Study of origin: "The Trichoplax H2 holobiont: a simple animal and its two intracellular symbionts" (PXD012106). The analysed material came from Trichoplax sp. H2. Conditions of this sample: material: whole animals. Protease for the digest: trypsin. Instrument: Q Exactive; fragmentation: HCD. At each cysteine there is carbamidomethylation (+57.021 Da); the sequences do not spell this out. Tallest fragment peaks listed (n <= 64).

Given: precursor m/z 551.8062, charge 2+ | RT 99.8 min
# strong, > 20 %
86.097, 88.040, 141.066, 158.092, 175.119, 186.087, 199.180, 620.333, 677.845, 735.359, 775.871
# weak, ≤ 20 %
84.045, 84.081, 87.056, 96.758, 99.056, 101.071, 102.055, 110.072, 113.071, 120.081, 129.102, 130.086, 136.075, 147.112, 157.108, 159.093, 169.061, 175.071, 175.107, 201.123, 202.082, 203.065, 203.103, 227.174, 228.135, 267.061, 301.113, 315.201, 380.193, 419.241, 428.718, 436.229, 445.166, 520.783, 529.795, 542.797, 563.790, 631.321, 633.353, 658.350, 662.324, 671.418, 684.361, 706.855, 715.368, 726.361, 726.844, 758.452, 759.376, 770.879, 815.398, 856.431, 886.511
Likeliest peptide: TTIRPDMLR
Chance of being right: 95%
Close rivals: none close
Precursor mass error: +1.3 ppm | Intensity explained: 37% | Precursor neutral mass: 1101.598 Da | Order not shown by the fragments: I3-R4, P5-D6
Assignments: 86.097 (imm(L/I)) | 88.040 (imm(D)) | 157.108 (y1-18) | 158.092 (y1-17) | 159.093 (y1-17 iso1) | 175.107 (a2) | 175.119 (y1) | 203.103 (b2) | 228.135 (b4-17(2+)) | 419.241 (y3) | 542.797 (precursor-18(2+)) | 631.321 (y5) | 684.361 (b6) | 815.398 (b7)
Likely interfering peptide: IINSNEVQSSIRPAK, charge 3, m/z 552.64; its peaks: 147.112 (y1) | 227.174 (b2) | 315.201 (y3) | 671.418 (y6) | 758.452 (y7) | 886.511 (y8)